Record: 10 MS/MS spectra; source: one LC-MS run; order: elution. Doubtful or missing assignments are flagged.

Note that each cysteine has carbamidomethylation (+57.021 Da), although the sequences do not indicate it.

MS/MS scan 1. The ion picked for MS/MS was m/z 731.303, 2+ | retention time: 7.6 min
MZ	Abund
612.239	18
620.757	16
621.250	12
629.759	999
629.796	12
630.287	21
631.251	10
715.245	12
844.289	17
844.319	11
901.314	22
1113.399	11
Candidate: VSKNDTEEES[Phospho]NK via the M+2 peak (confidence 0.15); alternatively VS[Phospho]KNDTEEESNK via the M+2 peak (confidence 0.10)
Assignments (best match): no ion series assigned

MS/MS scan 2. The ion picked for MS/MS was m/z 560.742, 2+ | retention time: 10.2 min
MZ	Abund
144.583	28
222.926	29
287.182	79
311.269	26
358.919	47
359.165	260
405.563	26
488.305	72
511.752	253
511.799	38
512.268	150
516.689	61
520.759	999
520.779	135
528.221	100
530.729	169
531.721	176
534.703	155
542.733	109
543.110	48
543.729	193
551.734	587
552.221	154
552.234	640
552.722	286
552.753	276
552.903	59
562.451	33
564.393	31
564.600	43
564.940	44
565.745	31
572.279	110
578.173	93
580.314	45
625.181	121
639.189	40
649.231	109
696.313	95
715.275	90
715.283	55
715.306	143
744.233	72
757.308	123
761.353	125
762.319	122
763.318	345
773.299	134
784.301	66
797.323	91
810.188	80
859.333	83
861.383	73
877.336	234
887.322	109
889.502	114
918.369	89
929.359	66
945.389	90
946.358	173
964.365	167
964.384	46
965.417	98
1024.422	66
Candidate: RSDLY[Phospho]SSGR (confidence 0.99)
Elemental formula: C42H70N15O19P
Assignments: b3 = 359.165, prec-H3PO4^2 = 511.752, prec-H2O^2 = 551.734, prec-NH3^2 = 552.234, y5 = 649.231, b5 = 715.283, y6 = 762.319, b6-H2O = 784.301, y7-H2O = 859.333, y7 = 877.336, a8 = 918.369, b8 = 946.358, y8 = 964.384

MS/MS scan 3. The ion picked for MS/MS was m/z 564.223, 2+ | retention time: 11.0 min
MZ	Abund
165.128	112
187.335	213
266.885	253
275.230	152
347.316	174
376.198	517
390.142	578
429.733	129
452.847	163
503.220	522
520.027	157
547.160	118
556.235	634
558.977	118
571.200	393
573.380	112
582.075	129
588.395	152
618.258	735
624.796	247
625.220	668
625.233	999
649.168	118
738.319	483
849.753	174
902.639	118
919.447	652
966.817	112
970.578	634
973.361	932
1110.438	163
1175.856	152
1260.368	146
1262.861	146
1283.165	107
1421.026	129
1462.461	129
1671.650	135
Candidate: none found

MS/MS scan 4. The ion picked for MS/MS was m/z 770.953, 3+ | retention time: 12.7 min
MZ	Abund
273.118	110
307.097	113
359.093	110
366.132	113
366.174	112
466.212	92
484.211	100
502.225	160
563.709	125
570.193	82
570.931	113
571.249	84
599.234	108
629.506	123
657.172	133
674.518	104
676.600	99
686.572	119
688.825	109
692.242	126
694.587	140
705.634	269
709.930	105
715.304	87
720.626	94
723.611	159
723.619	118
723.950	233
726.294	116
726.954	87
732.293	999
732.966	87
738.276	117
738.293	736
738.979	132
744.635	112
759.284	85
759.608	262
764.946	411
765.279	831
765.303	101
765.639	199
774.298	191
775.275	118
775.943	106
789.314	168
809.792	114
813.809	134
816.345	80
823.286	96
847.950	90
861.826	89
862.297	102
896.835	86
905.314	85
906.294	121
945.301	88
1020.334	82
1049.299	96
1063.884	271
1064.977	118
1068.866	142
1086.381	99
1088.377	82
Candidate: none found

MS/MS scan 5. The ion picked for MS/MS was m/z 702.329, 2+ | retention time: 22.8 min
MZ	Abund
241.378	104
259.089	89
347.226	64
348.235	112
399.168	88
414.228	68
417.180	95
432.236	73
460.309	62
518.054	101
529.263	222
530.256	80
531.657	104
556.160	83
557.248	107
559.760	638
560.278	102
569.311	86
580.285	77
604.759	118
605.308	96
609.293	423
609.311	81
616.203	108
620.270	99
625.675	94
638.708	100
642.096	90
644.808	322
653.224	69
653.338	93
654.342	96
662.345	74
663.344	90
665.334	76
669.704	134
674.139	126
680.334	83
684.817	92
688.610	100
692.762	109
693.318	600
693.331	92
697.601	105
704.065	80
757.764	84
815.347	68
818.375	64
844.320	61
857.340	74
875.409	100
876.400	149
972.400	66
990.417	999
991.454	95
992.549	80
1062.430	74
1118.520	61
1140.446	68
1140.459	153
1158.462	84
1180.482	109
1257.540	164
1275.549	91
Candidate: DAVKN[Deamidated]GDY[Phospho]ITVK (confidence 0.25)
Assignments: y3 = 347.226, b4 = 414.228, y4 = 460.309, b5 = 529.263, y9^2 = 559.760, y10^2 = 609.293, b11-H2O^2 = 620.270, y11^2 = 644.808, prec-H3PO4^2 = 653.338, prec-H2O^2 = 693.318, y6 = 818.375, y8-H2O = 972.400, y8 = 990.417, y9 = 1118.520, b10-H2O = 1140.459, b10 = 1158.462, b11 = 1257.540

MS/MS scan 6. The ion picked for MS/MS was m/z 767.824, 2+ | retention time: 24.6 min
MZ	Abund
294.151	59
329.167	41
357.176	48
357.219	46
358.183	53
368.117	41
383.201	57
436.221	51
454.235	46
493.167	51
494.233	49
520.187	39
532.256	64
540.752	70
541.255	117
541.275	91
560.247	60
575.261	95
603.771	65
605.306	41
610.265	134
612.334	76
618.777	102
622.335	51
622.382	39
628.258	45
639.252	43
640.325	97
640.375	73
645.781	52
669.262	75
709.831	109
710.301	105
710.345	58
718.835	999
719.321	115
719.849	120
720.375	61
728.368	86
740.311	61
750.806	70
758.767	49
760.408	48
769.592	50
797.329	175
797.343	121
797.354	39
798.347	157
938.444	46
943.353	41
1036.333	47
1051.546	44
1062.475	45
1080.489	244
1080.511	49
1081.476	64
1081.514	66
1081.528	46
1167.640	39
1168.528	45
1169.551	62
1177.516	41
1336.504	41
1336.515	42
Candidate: SISS[Phospho]PSVSSETMDK (confidence 0.90)
Elemental formula: C58H100N15O29PS
Assignments: b4-H3PO4 = 357.176, b5-H3PO4 = 454.235, y4 = 494.233, y10^2 = 540.752, b6-H3PO4 = 541.255, y11-H3PO4^2 = 575.261, y12-H3PO4^2 = 618.777, b7-H3PO4 = 640.325, y6 = 710.301, prec-H3PO4^2 = 718.835, y7 = 797.329, y10-H2O = 1062.475, y10 = 1080.489

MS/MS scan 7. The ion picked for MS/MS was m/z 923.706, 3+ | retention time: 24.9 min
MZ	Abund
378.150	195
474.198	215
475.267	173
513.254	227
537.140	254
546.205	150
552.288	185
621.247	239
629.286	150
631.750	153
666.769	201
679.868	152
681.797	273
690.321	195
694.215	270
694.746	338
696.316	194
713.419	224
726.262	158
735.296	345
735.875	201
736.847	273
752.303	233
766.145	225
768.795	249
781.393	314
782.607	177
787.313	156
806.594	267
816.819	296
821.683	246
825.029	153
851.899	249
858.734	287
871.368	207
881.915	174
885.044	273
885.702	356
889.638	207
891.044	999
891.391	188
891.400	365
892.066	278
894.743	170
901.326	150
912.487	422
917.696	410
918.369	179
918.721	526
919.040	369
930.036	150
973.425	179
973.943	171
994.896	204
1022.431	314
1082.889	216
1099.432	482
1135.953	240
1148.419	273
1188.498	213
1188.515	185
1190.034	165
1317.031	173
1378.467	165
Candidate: TRS[Phospho]WDSSS[Phospho]PVDRPEPEAAS[Phospho]PTTR (confidence 0.30); alternatively T[Phospho]RSWDSSS[Phospho]PVDRPEPEAAS[Phospho]PTTR (confidence 0.05)
Assignments (best match): b4-H3PO4 = 513.254, y12^2 = 696.316, b5 = 726.262, y15^2 = 851.899, prec-H3PO4^3 = 891.044, prec-H2O^3 = 917.696, y18-H3PO4^2 = 973.425, y18^2 = 1022.431, b19-H3PO4^2 = 1099.432, b19^2 = 1148.419, b11 = 1378.467

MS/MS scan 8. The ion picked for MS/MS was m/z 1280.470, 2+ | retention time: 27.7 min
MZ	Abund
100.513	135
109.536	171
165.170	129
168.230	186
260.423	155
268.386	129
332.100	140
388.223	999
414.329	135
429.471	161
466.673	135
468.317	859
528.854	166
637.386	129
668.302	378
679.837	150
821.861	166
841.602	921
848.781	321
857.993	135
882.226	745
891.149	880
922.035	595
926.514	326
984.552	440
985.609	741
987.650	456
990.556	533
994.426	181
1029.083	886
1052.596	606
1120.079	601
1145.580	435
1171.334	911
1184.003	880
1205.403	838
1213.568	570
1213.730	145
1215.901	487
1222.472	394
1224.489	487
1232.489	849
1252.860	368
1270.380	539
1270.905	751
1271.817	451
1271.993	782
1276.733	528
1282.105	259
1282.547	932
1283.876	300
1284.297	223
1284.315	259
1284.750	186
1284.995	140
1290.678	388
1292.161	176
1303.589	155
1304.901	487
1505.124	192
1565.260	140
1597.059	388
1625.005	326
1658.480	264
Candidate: DSGSDGEDDVNEQHS[Phospho]GSDTGSVER via the M+1 peak (confidence 0.25); alternatively DSGSDGEDDVNEQHSGS[Phospho]DTGSVER via the M+1 peak (confidence 0.05)
Assignments (best match): y23^2 = 1222.472

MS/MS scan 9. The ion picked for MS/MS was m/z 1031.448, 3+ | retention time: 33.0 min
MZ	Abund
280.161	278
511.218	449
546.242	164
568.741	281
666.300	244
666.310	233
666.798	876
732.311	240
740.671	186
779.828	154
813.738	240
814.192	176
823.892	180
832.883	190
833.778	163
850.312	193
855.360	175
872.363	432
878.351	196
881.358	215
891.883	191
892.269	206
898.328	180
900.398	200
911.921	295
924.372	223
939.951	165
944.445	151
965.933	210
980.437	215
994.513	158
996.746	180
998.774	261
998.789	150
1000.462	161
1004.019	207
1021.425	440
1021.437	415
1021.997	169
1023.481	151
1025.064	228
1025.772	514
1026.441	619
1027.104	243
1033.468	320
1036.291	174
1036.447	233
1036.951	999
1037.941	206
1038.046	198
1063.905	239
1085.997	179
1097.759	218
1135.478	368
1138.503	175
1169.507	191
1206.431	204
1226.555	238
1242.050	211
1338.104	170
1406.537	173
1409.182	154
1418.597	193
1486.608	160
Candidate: HGGS[Phospho]PQPLATT[Phospho]PLSQEPVNPPSEAS[Phospho]PTR (confidence 0.20); alternatively HGGS[Phospho]PQPLATTPLS[Phospho]QEPVNPPSEAS[Phospho]PTR (confidence 0.10)
Assignments (best match): y9^2 = 511.218, b6-H3PO4 = 546.242, y12^2 = 666.300, b16-H2O^2 = 872.363, b16^2 = 881.358, y8 = 924.372, prec-H3PO4^3 = 998.789, y9 = 1021.437, prec-NH3^3 = 1025.772, b10 = 1026.441, b19^2 = 1036.447, y10 = 1135.478, b14-H2O = 1486.608

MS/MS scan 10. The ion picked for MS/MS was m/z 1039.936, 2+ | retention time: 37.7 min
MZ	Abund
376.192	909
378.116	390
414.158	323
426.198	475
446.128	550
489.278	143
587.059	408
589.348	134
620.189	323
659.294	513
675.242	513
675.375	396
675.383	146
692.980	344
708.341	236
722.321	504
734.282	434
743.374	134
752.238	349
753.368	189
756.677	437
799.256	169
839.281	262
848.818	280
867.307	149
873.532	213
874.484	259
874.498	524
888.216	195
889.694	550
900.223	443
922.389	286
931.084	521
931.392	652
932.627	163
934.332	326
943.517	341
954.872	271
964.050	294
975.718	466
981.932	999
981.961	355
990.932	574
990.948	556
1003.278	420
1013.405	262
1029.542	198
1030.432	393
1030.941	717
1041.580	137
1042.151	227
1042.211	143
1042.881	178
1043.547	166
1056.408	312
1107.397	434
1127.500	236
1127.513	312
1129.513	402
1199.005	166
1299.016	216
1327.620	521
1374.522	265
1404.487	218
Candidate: SECQDMSLS[Phospho]SPTSVLGGSR via the M+1 peak (confidence 0.55); alternatively SECQDMSLSS[Phospho]PTSVLGGSR via the M+1 peak (confidence 0.15)
Assignments (best match): y4 = 376.192, y5 = 489.278, b5 = 620.189, y7 = 675.375, y17-H2O^2 = 922.389, y17^2 = 931.392, b8-NH3 = 934.332, b10-H3PO4 = 1107.397, y11 = 1127.513, y13 = 1327.620

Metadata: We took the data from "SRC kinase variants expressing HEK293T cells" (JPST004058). Taxon: Homo sapiens. Experimental condition: strain: HEK293T; material: cell lysate; extract: TiO2 phosphopeptide enrichment. Proteins were cut into peptides with trypsin.